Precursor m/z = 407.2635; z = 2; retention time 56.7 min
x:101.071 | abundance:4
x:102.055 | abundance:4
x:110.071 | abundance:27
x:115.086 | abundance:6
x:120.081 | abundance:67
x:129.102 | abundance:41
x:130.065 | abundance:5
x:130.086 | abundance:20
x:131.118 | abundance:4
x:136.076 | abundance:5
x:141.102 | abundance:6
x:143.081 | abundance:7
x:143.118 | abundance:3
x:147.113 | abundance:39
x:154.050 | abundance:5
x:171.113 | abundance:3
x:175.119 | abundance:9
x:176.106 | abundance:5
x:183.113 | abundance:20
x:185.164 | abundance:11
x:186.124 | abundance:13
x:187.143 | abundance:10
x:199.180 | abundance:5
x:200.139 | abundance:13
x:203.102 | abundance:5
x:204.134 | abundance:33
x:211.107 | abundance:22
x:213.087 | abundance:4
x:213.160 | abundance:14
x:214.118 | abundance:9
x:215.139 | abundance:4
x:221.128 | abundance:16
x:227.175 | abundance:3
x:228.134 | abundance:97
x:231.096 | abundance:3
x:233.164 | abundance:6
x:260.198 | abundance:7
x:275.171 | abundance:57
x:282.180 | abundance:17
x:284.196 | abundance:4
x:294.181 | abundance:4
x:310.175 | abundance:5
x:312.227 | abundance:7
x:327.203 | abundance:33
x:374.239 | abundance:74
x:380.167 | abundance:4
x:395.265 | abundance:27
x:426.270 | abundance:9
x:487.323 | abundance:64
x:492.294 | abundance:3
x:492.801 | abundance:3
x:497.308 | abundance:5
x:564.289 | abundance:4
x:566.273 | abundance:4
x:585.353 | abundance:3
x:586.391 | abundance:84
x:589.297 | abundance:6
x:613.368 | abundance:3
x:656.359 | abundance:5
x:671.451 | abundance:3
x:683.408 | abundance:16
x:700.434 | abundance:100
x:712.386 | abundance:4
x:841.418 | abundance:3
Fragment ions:
* 129.102 = y(1)-H2O+
* 130.086 = y(1)-NH3+
* 143.118 = int VA-CO
* 147.113 = y(1)+
* 171.113 = int VA
* 185.164 = int VI-CO
* 186.124 = y(2)-H2O+
* 200.139 = a(2)+
* 204.134 = y(2)+
* 211.107 = b(2)-NH3+
* 213.160 = int VI
* 214.118 = int NV
* 228.134 = b(2)+
* 275.171 = y(3)+
* 284.196 = int IVA
* 310.175 = b(3)-NH3+
* 312.227 = int VIV
* 327.203 = b(3)+
* 374.239 = y(4)+
* 426.270 = int NVIV
* 487.323 = y(5)+
* 586.391 = y(6)+
* 683.408 = y(7)-NH3+
* 700.434 = y(7)+
First choice: INVIVAGK - confident, 99%
PTMs: none
Elemental formula: C37H68N10O10
Calculated monoisotopic mass: 812.5120 Da
Matched intensity: 69%

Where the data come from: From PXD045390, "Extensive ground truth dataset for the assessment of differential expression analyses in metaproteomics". Peptides were produced with trypsin as the protease. The measurements used Orbitrap Exploris 480 as the mass spectrometer and HCD for fragmentation.